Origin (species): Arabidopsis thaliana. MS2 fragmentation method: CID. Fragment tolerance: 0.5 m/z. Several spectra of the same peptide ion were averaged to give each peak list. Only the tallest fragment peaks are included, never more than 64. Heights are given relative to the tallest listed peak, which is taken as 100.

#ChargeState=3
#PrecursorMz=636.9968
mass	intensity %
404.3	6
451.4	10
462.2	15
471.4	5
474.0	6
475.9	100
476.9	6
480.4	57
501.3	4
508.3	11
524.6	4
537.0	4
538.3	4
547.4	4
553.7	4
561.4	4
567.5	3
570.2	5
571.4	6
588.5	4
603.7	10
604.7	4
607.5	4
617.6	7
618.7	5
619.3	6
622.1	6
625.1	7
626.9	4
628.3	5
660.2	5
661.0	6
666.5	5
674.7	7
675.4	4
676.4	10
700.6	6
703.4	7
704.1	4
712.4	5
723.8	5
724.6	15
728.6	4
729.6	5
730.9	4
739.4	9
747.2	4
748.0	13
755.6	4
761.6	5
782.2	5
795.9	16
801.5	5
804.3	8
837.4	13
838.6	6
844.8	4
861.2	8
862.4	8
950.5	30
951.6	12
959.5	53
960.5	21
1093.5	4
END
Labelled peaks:
404.3: b1
462.2: y4
475.9: b6++
480.4: y8++
537.0: y9++
561.4: y5
666.5: b3
676.4: y6
724.6: b10++
837.4: b5
862.4: y7
950.5: b6
951.6: b6 iso1
959.5: y8
960.5: y8 iso1
Proposed peptide: (+304.21)-VYVGNLPWDVDN(+0.98)GR (high)
Chemical formula: C79[13C]7H129N22[15N]O26; Calculated monoisotopic mass: 1907.9684 Da; Bonds covered: 8 of 13; Protein: 31 kDa ribonucleoprotein, chloroplastic (CP31A, Q04836); Residues: 246-259